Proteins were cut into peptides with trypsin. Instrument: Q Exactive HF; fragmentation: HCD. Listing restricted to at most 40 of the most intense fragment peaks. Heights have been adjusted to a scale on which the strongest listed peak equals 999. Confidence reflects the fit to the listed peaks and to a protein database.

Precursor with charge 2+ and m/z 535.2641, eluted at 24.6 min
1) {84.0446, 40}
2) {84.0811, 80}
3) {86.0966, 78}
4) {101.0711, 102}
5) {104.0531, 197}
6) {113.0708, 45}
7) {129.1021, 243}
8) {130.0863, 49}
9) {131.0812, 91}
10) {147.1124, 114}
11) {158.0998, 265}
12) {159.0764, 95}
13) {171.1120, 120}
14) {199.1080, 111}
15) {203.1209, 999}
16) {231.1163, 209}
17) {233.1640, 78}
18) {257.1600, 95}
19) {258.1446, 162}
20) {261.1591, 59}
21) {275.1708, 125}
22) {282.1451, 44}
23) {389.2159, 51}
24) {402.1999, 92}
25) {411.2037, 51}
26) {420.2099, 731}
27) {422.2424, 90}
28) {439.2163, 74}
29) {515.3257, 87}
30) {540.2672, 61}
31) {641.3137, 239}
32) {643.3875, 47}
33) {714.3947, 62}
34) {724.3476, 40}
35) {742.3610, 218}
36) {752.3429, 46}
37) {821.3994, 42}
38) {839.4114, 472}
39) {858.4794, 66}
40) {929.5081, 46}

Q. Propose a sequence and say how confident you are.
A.
* MVPTTTYEK - 0.99

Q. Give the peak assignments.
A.
imm(E-H2O) 84.0446
imm(K-NH3) 84.0811
imm(M) 104.0531
y1-H2O 129.1021
y1-NH3 130.0863
y1 147.1124
int PT-CO 171.1120
int PT 199.1080
a2 203.1209
b2 231.1163
y2-H2O 258.1446
b4-H2O 411.2037
y7^2 420.2099
y3 439.2163
y4 540.2672
y5 641.3137
y6-H2O 724.3476
y6 742.3610
y7-H2O 821.3994
y7 839.4114

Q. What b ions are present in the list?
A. b2.

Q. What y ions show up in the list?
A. y1, y3, y4, y5, y6 and y7.

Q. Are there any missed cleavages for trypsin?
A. Missed sites: 0.

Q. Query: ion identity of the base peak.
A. At m/z 203.1209 the ion is a2, which denotes the first 2 residues (MV), charge 1+, minus CO.